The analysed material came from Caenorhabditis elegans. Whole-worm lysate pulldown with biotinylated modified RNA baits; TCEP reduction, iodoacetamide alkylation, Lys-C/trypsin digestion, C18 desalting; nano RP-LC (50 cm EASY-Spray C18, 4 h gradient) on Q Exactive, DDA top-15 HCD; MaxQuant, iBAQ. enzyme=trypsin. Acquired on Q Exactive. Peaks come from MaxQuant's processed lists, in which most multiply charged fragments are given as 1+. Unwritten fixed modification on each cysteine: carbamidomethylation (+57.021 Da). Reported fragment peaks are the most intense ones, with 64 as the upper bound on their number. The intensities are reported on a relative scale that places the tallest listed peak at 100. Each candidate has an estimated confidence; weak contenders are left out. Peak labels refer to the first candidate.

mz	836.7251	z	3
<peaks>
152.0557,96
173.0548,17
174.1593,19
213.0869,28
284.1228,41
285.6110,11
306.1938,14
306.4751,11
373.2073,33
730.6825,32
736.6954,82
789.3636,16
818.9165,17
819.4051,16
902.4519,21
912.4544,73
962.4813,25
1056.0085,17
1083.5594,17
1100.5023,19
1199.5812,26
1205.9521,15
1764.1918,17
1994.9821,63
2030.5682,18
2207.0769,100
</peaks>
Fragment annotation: 373.2073 = y3; 789.3636 = y7; 902.4519 = y8; 818.9165 = y14 2+; 962.4813 = y16 2+; 1994.9821 = y17; 2207.0769 = y19; 173.0548 = b2; 284.1228 = internal GEP
Putative IDs: {"DGEPDATWLQELNHINQSSPEK": 0.90}
PTMs: none | Calculated monoisotopic mass: 2507.1565 Da | Matched intensity: 39% | Bonds covered: 8 of 21 | From protein: Isoform a of Mediator of RNA polymerase II transcription subunit 14 (rgr-1, Q03570-2) | Protein's organism: Caenorhabditis elegans | Precursor neutral mass: 2507.153 Da